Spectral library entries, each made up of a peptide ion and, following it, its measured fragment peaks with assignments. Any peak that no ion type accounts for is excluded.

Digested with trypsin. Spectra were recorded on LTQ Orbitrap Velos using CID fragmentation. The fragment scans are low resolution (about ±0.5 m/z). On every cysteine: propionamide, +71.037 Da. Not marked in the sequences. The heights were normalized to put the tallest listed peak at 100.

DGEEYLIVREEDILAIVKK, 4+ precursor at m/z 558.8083
* 284.1[3] b3-H2O
* 302.0[3] b3
* 438.7[3] y11^3
* 471.8[11] y12^3
* 509.7[18] y13^3
* 547.3[21] y14^3
* 601.7[60] y15^3
* 638.7[19] y16-H2O^3 or y16-NH3^3
* 644.7[100] y16^3
* 687.7[31] y17^3
* 707.0[7] y12^2
Chance of being right: 0.99

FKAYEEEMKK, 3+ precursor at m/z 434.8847
* 129.1[6] y1-H2O
* 136.0[2] imm(Y)
* 259.2[9] b2-NH3
* 276.1[8] b2
* 320.1[2] b5^2
* 323.7[17] y5-H2O^2
* 332.8[8] y5^2
* 384.7[3] b6^2
* 406.2[6] y3
* 478.9[9] y7^2
* 505.4[8] y8-H2O^2
* 514.4[100] y8^2
* 535.3[9] y4
* 536.3[2] y4 13C
* 578.5[26] y9^2
* 639.3[7] b5
* 664.3[7] y5
* 768.3[3] b6
* 793.4[5] y6
Chance of being right: 0.99

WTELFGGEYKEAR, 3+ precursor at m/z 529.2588
* 246.1[6] y2
* 288.1[6] b2
* 375.2[3] y3
* 399.2[3] b3-H2O
* 426.8[6] y7^2
* 455.3[43] y8^2
* 503.3[3] y4
* 519.9[11] y9-H2O^2
* 585.5[29] y10^2
* 650.0[100] y11^2
* 666.4[3] y5
* 671.0[2] b11^2
* 700.5[37] y12^2
Chance of being right: 0.99